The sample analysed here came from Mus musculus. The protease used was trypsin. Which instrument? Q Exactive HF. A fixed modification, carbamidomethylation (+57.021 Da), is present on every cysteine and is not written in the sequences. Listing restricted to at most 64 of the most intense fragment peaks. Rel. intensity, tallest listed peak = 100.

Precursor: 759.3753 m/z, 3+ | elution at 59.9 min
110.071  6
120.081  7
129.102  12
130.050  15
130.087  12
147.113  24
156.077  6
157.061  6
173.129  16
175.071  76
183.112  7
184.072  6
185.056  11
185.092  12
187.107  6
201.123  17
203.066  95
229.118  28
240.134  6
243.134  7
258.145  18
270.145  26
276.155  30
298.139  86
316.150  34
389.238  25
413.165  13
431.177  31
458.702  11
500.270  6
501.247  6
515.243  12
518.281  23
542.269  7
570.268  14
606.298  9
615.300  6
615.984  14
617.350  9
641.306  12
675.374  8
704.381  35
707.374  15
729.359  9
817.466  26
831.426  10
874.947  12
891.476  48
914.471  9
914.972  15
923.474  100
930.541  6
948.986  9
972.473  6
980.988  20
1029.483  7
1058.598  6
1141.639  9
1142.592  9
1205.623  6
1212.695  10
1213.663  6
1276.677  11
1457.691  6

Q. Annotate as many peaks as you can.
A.
y1 147.113
y2 276.155
y3 389.238
y4 518.281
y5 617.350
y6 704.381
y7 817.466
y8 930.541
y9 1058.598
y11 1276.677
y12 2+ 707.374
y14 2+ 831.426
y15 2+ 874.947
y16 2+ 923.474
y17 2+ 980.988
b2 203.066
b3 316.150
b4 431.177
y1-H2O 129.102
y1-NH3 130.087
y2-H2O 258.145
y4-H2O 500.270
y10-CH4SO 1141.639
y12-CH4SO 2+ 675.374
y16-CH4SO 2+ 891.476
y16-H2O 2+ 914.471
y17-CH4SO 2+ 948.986
y17-NH3 2+ 972.473
b2-H2O 185.056
b3-H2O 298.139
b4-H2O 413.165
a2 175.071
int(SL-CO) 173.129
int(SL-H2O) 183.112
int(PS) 185.092
int(SV) 187.107
int(SL) 201.123
int(LD) 229.118
int(EI) 243.134
int(PSFTH) 570.268
int(PSFTHA) 641.306
imm H 110.071
imm F 120.081
y16-H2O 2+ iso1 914.972

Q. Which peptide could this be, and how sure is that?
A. DSLDPSFTHAM(+15.99)QLLSVEIEK (99%)

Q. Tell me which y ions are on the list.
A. y1, y2, y3, y4, y5, y6, y7, y8, y9, y11, y12, y14, y15, y16 and y17.

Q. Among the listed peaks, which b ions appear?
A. b2, b3 and b4.

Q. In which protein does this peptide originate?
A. KH domain-containing, RNA-binding, signal transduction-associated protein 1 (Khdrbs1, Q60749), residues 112 to 131.

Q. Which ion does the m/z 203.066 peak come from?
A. m/z 203.066 is due to b2, that is, the first 2 residues (DS), charge 1+.